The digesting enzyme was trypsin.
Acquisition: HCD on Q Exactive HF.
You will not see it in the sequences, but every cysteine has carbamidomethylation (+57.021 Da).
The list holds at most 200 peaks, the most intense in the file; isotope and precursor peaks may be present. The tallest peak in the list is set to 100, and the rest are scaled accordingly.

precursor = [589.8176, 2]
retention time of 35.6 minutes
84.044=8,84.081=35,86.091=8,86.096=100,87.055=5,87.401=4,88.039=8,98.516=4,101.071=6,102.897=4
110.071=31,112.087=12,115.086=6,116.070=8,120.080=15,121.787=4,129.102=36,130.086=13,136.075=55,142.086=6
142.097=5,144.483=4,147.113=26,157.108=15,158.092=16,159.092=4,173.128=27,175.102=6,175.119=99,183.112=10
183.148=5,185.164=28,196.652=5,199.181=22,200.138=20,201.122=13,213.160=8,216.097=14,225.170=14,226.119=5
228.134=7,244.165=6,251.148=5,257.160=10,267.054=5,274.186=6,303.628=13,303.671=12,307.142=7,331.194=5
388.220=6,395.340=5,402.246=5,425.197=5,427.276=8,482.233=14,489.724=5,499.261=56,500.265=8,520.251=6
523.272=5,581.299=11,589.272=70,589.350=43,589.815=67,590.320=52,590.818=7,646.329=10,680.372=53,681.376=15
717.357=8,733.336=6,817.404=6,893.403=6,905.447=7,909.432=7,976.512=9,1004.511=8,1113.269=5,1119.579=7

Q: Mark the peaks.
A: 86.096 is immonium L/I; 87.055 is immonium N; 88.039 is immonium D; 112.087 is immonium R-17; 120.080 is immonium F; 157.108 is y1-18; 158.092 is y1-17; 175.119 is y1; 257.160 is y2-17; 274.186 is y2; 482.233 is b4-17; 499.261 is b4; 500.265 is b4 isotope; 581.299 is p-17^2; 589.815 is p^2; 590.320 is p^2 isotope; 590.818 is p^2 2nd isotope; 646.329 is b5; 680.372 is y6; 681.376 is y6 isotope; 905.447 is b8; 909.432 is y8; 976.512 is a9; 1004.511 is b9

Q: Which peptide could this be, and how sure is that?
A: {"RLNDFASTVR": 0.99}

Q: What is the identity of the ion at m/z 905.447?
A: m/z 905.447 = b8; the first 8 residues (RLNDFAST), charge 1+.

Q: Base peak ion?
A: That's immonium L/I at m/z 86.096, in other words the immonium ion of leucine or isoleucine.